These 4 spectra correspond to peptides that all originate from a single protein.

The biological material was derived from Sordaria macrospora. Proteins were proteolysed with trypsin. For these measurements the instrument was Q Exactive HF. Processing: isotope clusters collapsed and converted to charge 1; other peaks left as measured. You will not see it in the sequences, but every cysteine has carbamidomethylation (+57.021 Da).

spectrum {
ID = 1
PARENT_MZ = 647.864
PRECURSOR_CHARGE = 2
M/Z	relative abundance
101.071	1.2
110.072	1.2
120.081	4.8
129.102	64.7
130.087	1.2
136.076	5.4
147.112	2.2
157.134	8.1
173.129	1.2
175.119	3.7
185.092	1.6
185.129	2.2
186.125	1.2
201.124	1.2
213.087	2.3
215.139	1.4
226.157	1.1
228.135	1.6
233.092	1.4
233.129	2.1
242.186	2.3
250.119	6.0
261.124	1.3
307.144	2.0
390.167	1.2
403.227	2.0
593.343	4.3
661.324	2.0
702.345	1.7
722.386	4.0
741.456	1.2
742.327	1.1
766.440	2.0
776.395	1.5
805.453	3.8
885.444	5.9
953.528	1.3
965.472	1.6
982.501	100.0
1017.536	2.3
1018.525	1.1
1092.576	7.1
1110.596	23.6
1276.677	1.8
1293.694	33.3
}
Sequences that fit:
1. AIKPYESALFR, secure
Identified fragments: 175.119: y1 +R | 593.343: y5 | 722.386: y6 +E | 885.444: y7 +Y | 982.501: y8 +P | 1110.596: y9 +K | 185.129: b2 +AI | 965.472: y8-NH3 | 1092.576: y9-H2O | 157.134: a2 | 226.157: int(KP) | 233.129: int(PY-CO) | 242.186: int(IK) | 261.124: int(PY) | 390.167: int(PYE) | 661.324: int(PYESAL) | 120.081: imm F | 136.076: imm Y

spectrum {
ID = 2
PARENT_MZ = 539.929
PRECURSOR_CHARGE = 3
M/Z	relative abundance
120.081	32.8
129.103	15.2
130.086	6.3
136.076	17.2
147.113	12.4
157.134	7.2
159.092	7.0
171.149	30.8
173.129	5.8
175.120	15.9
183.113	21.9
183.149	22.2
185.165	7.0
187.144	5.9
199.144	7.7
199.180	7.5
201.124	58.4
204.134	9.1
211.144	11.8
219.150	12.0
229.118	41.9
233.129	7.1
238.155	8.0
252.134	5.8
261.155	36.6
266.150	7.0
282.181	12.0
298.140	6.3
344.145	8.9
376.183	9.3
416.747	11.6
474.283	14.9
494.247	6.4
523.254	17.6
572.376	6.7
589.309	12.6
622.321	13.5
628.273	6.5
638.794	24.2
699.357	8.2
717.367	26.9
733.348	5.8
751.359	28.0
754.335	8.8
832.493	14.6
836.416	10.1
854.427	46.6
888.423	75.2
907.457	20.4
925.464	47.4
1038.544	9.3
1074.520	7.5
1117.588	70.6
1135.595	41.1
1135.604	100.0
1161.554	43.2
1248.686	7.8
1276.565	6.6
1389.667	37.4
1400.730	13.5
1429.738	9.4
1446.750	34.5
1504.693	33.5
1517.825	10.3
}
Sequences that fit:
1. LDLDSSVHEVFDGGK, secure
Identified fragments: 147.113: y1 +K | 204.134: y2 +G | 261.155: y3 +G | 376.183: y4 +D | 523.254: y5 +F | 622.321: y6 +V | 751.359: y7 +E | 888.423: y8 +H | 494.247: y9++ +V | 1074.520: y10 +S | 1161.554: y11 +S | 638.794: y12++ +D | 1389.667: y13 +L | 1504.693: y14 +D | 229.118: b2 +LD | 129.103: y1-H2O | 130.086: y1-NH3 | 733.348: y7-H2O | 201.124: a2 | 344.145: int(DLD) | 120.081: imm F

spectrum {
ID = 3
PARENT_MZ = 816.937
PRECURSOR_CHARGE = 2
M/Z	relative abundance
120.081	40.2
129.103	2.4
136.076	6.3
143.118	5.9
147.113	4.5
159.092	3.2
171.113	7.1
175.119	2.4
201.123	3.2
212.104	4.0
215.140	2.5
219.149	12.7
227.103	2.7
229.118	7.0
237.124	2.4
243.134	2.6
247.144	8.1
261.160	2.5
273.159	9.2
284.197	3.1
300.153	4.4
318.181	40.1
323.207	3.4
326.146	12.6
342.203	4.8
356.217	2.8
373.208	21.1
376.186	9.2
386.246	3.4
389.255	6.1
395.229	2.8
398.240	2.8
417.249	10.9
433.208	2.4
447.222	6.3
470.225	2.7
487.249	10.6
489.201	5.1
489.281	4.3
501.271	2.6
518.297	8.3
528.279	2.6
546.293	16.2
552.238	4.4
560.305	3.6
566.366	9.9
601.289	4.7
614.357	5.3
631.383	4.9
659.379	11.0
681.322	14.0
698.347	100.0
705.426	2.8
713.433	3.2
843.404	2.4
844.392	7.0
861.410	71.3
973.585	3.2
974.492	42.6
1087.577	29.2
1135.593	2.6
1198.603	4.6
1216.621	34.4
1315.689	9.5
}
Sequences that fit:
1. GLFVEILYPNNPEK, secure
Identified fragments: 147.113: y1 +K | 373.208: y3 +PE | 487.249: y4 +N | 601.289: y5 +N | 698.347: y6 +P | 861.410: y7 +Y | 974.492: y8 +L | 1087.577: y9 +I | 1216.621: y10 +E | 1315.689: y11 +V | 171.113: b2 +GL | 318.181: b3 +F | 417.249: b4 +V | 546.293: b5 +E | 659.379: b6 +I | 129.103: y1-H2O | 470.225: y4-NH3 | 681.322: y6-NH3 | 843.404: y7-H2O | 1198.603: y10-H2O | 528.279: b5-H2O | 143.118: a2 | 389.255: a4 | 518.297: a5 | 631.383: a6 | 201.123: int(VE-CO) | 212.104: int(PN) | 215.140: int(EI-CO) | 219.149: int(FV-CO) | 227.103: int(PE) | 229.118: int(VE) | 243.134: int(EI) | 247.144: int(FV) | 261.160: int(LF) | 326.146: int(PNN) | 342.203: int(VEI) | 356.217: int(EIL) | 376.186: int(FVE) | 552.238: int(PNNPE) | 120.081: imm F | 136.076: imm Y

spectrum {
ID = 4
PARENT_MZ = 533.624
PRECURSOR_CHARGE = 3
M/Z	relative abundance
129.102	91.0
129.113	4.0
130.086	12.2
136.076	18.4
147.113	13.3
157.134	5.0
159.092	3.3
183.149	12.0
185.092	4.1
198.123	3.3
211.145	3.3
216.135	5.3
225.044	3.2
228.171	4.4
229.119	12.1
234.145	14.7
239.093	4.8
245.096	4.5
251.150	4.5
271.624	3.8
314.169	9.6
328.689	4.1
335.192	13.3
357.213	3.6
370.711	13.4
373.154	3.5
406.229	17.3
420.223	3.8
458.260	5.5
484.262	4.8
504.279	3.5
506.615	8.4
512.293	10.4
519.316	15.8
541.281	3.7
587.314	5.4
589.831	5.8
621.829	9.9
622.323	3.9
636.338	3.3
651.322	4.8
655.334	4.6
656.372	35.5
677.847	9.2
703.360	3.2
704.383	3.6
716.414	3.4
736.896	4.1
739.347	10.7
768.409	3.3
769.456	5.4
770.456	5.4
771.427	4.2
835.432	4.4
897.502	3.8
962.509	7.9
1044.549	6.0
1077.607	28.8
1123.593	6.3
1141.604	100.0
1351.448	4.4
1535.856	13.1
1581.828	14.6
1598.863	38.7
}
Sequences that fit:
1. KVETPM(+15.99)QLHLATSK, secure
Identified fragments: 147.113: y1 +K | 234.145: y2 +S | 335.192: y3 +T | 406.229: y4 +A | 519.316: y5 +L | 656.372: y6 +H | 328.689: y6++ | 769.456: y7 +L | 1044.549: y9 +M(+15.99)Q | 1141.604: y10 +P | 621.829: y11++ +T | 228.171: b2 +KV | 357.213: b3 +E | 458.260: b4 +T | 129.102: y1-H2O | 130.086: y1-NH3 | 216.135: y2-H2O | 1077.607: y10-CH4SO | 1123.593: y10-H2O | 589.831: y11-CH4SO++ | 211.145: b2-NH3 | 512.293: p-CH4SO+++ | 1598.863: p | 229.119: int(VE) | 245.096: int(PM(+15.99)) | 251.150: int(LH) | 373.154: int(PM(+15.99)Q) | 770.456: y7 M+1

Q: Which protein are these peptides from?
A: Fatty acid synthase subunit beta (SMACR_00840, A0A8S8ZKQ6).